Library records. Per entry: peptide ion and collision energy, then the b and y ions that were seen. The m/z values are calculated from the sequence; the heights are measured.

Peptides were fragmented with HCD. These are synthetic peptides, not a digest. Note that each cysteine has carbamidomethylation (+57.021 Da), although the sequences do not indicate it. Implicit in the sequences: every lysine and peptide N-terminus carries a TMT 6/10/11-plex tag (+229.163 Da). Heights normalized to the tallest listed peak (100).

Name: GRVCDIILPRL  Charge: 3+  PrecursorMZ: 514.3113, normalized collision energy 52
132.102 2 y1
222.150 9 b2^2+
271.684 1 b3^2+
287.192 6 b1
288.203 2 y2
351.700 3 b4^2+
385.256 20 y3
409.213 100 b5^2+
443.293 1 b2
465.755 10 b6^2+
498.340 19 y4
522.297 3 b7^2+
542.361 3 b3
611.424 14 y5
724.508 3 y6
817.419 12 b5
930.503 3 b6

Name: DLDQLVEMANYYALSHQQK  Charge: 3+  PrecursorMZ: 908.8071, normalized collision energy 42
345.197 31 b1
376.276 64 y1
385.230 9 y4^2+
428.746 5 y5^2+
458.281 17 b2
504.334 49 y2
573.308 71 b3
632.393 45 y3
701.367 100 b4
769.452 21 y4
814.451 94 b5
856.484 23 y5
913.519 40 b6
969.568 6 y6
1040.605 10 y7
1042.562 51 b7
1173.602 8 b8
1244.639 3 b9
1358.682 5 b10

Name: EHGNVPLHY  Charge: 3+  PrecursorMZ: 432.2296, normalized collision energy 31
182.081 6 y1
248.639 38 b2^2+
265.142 4 y4^2+
277.150 22 b3^2+
319.140 53 y2
334.172 100 b4^2+
359.213 30 b1
383.706 67 b5^2+
432.224 32 y3
488.774 4 b7^2+
496.272 15 b2
529.277 29 y4
553.293 12 b3
628.345 5 y5
667.336 29 b4
742.388 1 y6
766.405 32 b5
799.410 3 y7
863.457 1 b6
976.541 3 b7

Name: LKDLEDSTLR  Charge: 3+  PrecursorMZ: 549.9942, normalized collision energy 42
175.119 86 y1
288.203 9 y2
343.254 16 b1
350.760 7 b2^2+
389.251 5 y3
408.273 100 b3^2+
464.815 18 b4^2+
476.283 91 y4
529.337 26 b5^2+
586.850 93 b6^2+
591.310 20 y5
630.366 29 b7^2+
653.364 11 y9^2+
680.890 9 b8^2+
720.352 10 y6
737.432 11 b9^2+
815.539 2 b3
833.436 42 y7
948.463 11 y8
1172.693 2 b6

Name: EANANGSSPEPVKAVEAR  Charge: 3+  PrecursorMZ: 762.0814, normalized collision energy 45
175.119 65 y1
246.156 78 y2
359.213 76 b1
375.199 8 y3
430.250 46 b2
451.785 2 y6^2+
474.267 9 y4
501.319 1 y7^2+
544.293 100 b3
545.304 35 y5
549.845 17 y8^2+
615.330 47 b4
662.893 5 y10^2+
706.409 1 y11^2+
729.373 27 b5
778.436 1 y13^2+
786.394 22 b6
870.976 1 y15^2+
873.426 17 b7
902.562 6 y6
960.458 13 b8
1001.630 3 y7
1098.683 26 y8
1186.554 5 b10
1227.726 3 y9
1324.779 11 y10
1411.811 3 y11
1498.843 1 y12
1555.864 1 y13

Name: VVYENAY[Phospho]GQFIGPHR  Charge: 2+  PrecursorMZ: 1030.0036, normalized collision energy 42
175.119 33 y1
312.178 3 y2
329.239 100 b1
409.231 13 y3
428.307 51 b2
466.252 25 y4
579.336 7 y5
591.370 15 b3
720.413 12 b4
726.405 5 y6
834.456 10 b5
854.463 2 y7
905.493 8 b6
911.485 4 y8
1148.523 1 b7
1225.551 1 y10
1339.594 1 y11

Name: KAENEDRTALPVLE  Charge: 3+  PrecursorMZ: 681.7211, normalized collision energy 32
148.060 45 y1
261.145 80 y2
294.218 8 b1^2+
329.736 4 b2^2+
394.258 16 b3^2+
451.279 4 b4^2+
457.266 22 y4
515.800 10 b5^2+
573.314 22 b6^2+
587.428 4 b1
651.364 6 b7^2+
701.888 4 b8^2+
737.407 35 b9^2+
787.508 2 b3
793.949 88 b10^2+
842.475 41 b11^2+
892.009 100 b12^2+
898.536 6 y8
948.551 10 b13^2+
1013.563 2 y9
1030.593 2 b5
1145.620 4 b6
1256.648 2 y11

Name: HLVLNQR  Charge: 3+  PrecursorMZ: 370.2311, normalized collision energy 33
175.119 17 y1
184.118 9 b1^2+
240.660 6 b2^2+
290.194 2 b3^2+
303.178 8 y2
367.229 100 b1
417.220 32 y3
480.313 52 b2
530.305 64 y4
579.382 11 b3
629.373 16 y5
742.457 2 y6